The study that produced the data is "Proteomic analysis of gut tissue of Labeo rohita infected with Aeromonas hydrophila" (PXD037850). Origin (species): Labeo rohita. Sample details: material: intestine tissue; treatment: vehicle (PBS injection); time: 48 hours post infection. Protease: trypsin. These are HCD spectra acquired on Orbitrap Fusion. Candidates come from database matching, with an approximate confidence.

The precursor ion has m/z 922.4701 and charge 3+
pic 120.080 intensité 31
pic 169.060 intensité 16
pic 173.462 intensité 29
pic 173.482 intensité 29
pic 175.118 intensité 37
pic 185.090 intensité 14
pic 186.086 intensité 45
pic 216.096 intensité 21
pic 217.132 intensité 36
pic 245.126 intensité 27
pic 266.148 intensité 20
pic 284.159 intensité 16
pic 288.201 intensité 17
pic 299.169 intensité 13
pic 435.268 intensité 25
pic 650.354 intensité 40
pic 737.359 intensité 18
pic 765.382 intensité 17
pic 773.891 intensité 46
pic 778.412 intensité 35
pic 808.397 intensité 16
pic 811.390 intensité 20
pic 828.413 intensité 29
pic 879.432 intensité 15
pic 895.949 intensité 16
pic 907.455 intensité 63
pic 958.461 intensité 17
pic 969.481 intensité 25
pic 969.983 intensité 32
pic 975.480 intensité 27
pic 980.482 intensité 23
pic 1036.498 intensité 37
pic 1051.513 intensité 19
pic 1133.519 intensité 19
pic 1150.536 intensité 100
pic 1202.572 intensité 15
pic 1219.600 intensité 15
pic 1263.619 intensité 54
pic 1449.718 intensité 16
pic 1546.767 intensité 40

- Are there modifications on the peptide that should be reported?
  No, nothing to report.

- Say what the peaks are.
  y1 +R at 175.12, y2 +L at 288.20, y3 +F at 435.27, y5 +SQ at 650.35, y6 +Q at 778.41, y7 +E at 907.46, y8 +E at 1036.50, y9 +N at 1150.54, y10 +L at 1263.62, y12 +SV at 1449.72, y13 +P at 1546.77, y13^2 at 773.89, y15^2 +PF at 895.95, y16^2 +F at 969.48, b2 +GQ at 186.09, b3 +I at 299.17, b8 at 828.41, b9 +F at 975.48, b11 +PF at 1219.60, y9-NH3 at 1133.52, y13-NH3^2 at 765.38, b2-NH3 at 169.06, b8-NH3 at 811.39, b9-NH3 at 958.46, b11-NH3 at 1202.57, internal-PS at 185.09, internal-NT at 216.10, internal-FP-CO at 217.13, internal-FP at 245.13, internal-PSV-H2O at 266.15, internal-PSV at 284.16, F immonium at 120.08, y16^2 M+1 at 969.98

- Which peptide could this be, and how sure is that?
  GQINTSQVFPFPSVLNEEQSQFLR - 99%